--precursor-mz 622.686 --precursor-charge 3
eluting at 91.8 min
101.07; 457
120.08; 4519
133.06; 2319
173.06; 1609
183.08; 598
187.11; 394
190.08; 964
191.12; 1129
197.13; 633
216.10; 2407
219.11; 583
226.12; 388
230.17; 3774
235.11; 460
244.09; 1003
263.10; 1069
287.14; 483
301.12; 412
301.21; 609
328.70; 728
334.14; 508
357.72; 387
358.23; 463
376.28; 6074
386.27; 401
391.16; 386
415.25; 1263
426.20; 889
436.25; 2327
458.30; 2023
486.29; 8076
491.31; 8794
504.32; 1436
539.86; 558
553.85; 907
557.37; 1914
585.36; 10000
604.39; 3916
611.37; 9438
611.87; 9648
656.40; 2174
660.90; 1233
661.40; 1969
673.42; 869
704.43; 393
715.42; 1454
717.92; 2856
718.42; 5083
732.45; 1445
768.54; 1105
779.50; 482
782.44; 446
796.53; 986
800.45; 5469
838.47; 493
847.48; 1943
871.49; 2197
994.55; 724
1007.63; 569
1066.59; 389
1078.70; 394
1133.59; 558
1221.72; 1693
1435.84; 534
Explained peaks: b10^2 13C = 611.87, b10^2 = 611.37, tag ion = 230.17, b12^2 = 717.92, y1 = 133.06, b11^2 13C = 661.40, b10 = 1221.72, y2-NH3 = 173.06, b8^2 = 504.32, b11^2 = 660.90, a5 = 768.54, b5 = 796.53, y2 = 190.08, b9^2 = 553.85, b8 = 1007.63, b5-NH3 = 779.50, y3-H2O = 301.12, b1 = 386.27
Best match: [TMT6plex]-RPISIPGGVDVNIEGN
Assignment confidence: high
Could also be: none close
Modified residues: a TMT 6/10/11-plex tag on the N-terminus
Matched intensity: 32%
Source protein: Large ribosomal subunit protein uL6 (rplF, B8G1Y1)
Position in protein: 7-22
Species: Desulfitobacterium hafniense
Neutral mass: 1865.036 Da
Termini: one end was not made by the enzyme
Order not fixed by the main ion series: P2-I5, P6-G8, I13-E14

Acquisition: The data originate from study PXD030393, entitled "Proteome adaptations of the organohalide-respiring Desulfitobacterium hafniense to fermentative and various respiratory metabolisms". The biological source of the sample is Desulfitobacterium hafniense DCB-2. Desulfitobacterium hafniense strain DCB-2 was grown in six conditions (pyruvate fermentation and five respiratory combinations of electron donors: pyruvate, lactate, H2; and acceptors: fumarate, the organohalide 3-chloro-4-hydroxyphenylacetate) to identify proteins linked to each energy metabolism. Triplicate cultures (18 samples) were split over two TMT10plex sets with a pooled bridge channel, each set fractionated into 12 OFF-Gel fractions. Sample conditions: strain: DCB-2; material: cells; extract: OFF-Gel peptide fraction; fraction: 02. Proteolysis was carried out with trypsin. MS2 spectra: HCD, acquired on Orbitrap Fusion Lumos.